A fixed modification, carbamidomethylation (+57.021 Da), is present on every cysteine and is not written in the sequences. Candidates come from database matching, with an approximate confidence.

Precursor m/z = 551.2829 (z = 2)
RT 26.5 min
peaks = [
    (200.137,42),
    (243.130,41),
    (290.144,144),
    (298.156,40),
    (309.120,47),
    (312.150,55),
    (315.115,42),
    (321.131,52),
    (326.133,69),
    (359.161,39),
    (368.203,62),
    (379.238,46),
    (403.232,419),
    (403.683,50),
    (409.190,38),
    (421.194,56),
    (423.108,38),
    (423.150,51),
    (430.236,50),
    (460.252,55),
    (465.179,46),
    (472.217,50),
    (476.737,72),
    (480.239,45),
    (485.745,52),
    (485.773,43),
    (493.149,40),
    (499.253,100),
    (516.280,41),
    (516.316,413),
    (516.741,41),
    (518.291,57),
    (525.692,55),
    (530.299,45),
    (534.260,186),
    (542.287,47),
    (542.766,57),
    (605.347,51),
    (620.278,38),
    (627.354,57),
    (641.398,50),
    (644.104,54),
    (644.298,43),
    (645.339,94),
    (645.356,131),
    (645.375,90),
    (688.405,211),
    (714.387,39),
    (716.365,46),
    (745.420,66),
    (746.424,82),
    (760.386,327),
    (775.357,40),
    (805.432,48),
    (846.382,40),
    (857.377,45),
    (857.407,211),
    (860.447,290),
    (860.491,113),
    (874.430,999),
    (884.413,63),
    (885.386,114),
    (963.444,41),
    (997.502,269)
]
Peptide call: NLNDEILDR
Posterior probability: 0.99
Mods: none
Calculated monoisotopic mass: 1100.5462 Da
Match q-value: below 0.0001
Peak identities: 290.14 y2, 403.23 y3, 485.75 y8-NH3^2, 516.32 y4, 542.77 parent-NH3^2, 627.35 y5-H2O, 645.36 y5, 760.39 y6, 857.41 y7-NH3, 874.43 y7

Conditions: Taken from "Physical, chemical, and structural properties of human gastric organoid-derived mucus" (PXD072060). The study covers Homo sapiens and Sus scrofa domesticus. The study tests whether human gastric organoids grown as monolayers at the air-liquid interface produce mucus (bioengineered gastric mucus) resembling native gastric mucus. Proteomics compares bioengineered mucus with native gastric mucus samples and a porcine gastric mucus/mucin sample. Digestion protease: trypsin. The mass spectrometer was Bruker Daltonics timsTOF series.